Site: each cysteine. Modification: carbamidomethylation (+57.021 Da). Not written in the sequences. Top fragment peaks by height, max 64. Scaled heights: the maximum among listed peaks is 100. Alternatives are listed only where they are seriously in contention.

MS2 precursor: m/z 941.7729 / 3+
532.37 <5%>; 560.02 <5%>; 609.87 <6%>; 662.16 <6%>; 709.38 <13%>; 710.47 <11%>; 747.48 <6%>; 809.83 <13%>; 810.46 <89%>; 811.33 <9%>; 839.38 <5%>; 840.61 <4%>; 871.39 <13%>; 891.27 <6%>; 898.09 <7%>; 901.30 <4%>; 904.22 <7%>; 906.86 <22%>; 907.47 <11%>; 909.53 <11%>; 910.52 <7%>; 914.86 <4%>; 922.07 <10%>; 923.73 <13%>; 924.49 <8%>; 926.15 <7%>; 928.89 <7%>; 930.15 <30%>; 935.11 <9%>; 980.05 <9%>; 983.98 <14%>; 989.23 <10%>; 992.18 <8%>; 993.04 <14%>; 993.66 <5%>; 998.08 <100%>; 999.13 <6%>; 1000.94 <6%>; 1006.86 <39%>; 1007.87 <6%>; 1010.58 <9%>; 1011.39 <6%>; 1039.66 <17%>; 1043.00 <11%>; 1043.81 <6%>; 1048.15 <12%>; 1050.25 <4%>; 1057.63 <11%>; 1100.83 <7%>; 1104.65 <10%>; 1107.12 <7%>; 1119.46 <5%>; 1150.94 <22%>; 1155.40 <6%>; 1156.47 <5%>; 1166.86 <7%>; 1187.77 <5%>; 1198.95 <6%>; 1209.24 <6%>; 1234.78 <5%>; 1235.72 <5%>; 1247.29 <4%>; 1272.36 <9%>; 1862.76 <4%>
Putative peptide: YVM[Oxidation]ISQTTTN[Deamidated]DNNNQATVTPASGSYK as its M+1 isotope, about even, 45%; YVM[Oxidation]ISQTTTNDN[Deamidated]NNQATVTPASGSYK as its M+1 isotope, about even, 45%
Protein: Cell wall hydrolase/muramidase (acm2, F9URD9); Organism: Lactiplantibacillus plantarum; Observed mass: 2822.297 Da (M+1 peak)
Matched peaks, taking the likeliest candidate:
y7 709.38
y8 810.46
y8 13C 811.33
b7 839.38
b15++ 871.39
b16-H2O++ 898.09
b16++ 906.86
y9 909.53
y9 13C 910.52
y10-NH3 993.66
b18-H2O++ 998.08
b18++ 1006.86
y10 1010.58
y10 13C 1011.39
y20++ 1043.00
b19++ 1057.63
y21++ 1107.12
y22++ 1150.94

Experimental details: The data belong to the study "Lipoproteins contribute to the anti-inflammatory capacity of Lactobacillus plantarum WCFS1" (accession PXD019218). The sample was prepared from Lactiplantibacillus plantarum WCFS1. Conditions of this sample: strain: WCFS1; material: culture supernatant proteins; medium: chemically defined medium; extract: TCA precipitation, SDS-PAGE gel slices; genotype: wild type; fraction: gel slice 1. Protein cleavage by trypsin. The peptide ions were fragmented by CID; the mass spectrometer was LTQ Orbitrap. Low-resolution MS/MS; allow 0.5 m/z on fragment masses.